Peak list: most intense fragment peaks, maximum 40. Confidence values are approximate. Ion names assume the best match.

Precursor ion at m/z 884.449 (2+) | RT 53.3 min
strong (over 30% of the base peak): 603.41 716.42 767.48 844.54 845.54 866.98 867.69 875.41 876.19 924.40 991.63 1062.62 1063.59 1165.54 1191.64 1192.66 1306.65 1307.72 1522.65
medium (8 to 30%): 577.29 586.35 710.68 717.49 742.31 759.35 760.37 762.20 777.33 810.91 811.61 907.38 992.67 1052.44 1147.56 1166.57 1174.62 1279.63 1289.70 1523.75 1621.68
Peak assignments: y_5 = 603.41; y_6 = 716.42; y_7 = 844.54; y_8 = 991.63; y_9 = 1062.62; y_10 = 1191.64; y_11 = 1306.65; y_12++ = 710.68; y_13++ = 767.48; y_14++ = 810.91; b_5 = 577.29; b_7 = 777.33; b_8 = 924.40; b_9 = 1052.44; b_10 = 1165.54; b_11 = 1279.63; b_13 = 1522.65; b_14 = 1621.68; y_5-NH3 = 586.35; y_10-NH3 = 1174.62; y_11-NH3 = 1289.70; b_7-H2O = 759.35; b_8-NH3 = 907.38; b_10-H2O = 1147.56; precursor-H2O++ = 875.41; y_6 iso1 = 717.49; y_7 iso1 = 845.54; y_8 iso1 = 992.67; y_9 iso1 = 1063.59; b_10 iso1 = 1166.57; y_10 iso1 = 1192.66; y_11 iso1 = 1307.72; b_13 iso1 = 1523.75
Proposed sequence: FSNIDEAFKINNEVK
ID confidence: very strong, 99%
Elemental formula: C79H122N20O26 | Explained intensity: 84% | Cleavages seen: 13 of 14 | Measured neutral mass: 1766.883 Da | Order not shown by the fragments: N12-E13

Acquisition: Taxonomy: Magallana gigas. The sample: material: gill mitochondria. The protease here was trypsin. Dissociation method: CID. Low-resolution MS/MS; allow 0.5 m/z on fragment masses.